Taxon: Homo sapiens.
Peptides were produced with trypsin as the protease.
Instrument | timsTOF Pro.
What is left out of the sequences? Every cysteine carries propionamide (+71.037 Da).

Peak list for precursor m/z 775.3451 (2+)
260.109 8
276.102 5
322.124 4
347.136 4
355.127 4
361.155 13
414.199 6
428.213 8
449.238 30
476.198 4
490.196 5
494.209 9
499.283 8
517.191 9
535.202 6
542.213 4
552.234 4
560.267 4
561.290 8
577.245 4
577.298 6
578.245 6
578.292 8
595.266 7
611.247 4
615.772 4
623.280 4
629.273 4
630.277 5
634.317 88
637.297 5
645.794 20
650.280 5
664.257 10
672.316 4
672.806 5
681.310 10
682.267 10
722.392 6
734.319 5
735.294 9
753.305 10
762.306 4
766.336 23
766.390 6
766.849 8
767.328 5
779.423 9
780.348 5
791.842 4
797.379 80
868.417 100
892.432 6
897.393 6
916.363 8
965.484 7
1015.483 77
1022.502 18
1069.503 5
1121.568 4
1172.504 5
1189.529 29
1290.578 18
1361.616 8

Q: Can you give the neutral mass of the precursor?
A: That works out to 1548.676 Da: (m/z − 1.00728) × 2.

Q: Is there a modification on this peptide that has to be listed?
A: Negative.

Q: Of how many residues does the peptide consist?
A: Number of residues: 15.

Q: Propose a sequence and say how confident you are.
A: GMATCFAYGQTGSGK
Confidence: 99%

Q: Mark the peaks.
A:
  260.109 b3
  276.102 internal TC
  322.124 internal CF
  347.136 internal ATC
  361.155 b4
  449.238 y5
  494.209 internal ATCF
  517.191 b5-H2O
  535.202 b5
  560.267 y6-NH3
  577.298 y6
  595.266 y11++
  634.317 y7
  645.794 y12++
  664.257 b6-H2O
  672.316 y13-H2O++
  672.806 y13-NH3++
  681.310 y13++
  682.267 b6
  735.294 b7-H2O
  753.305 b7
  766.336 precursor-H2O++
  780.348 y8-NH3
  797.379 y8
  868.417 y9
  916.363 b8
  1015.483 y10
  1172.504 y11-NH3
  1189.529 y11
  1290.578 y12
  1361.616 y13

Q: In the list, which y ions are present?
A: y5, y6, y7, y8, y9, y10, y11, y12 and y13.

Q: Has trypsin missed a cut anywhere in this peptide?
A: Missed cleavages: none.

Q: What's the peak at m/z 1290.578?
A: m/z 1290.578 is labelled y12, which refers to the last 12 residues (TCFAYGQTGSGK), charge 1+.

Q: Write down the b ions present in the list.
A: b3, b4, b5, b6, b7 and b8.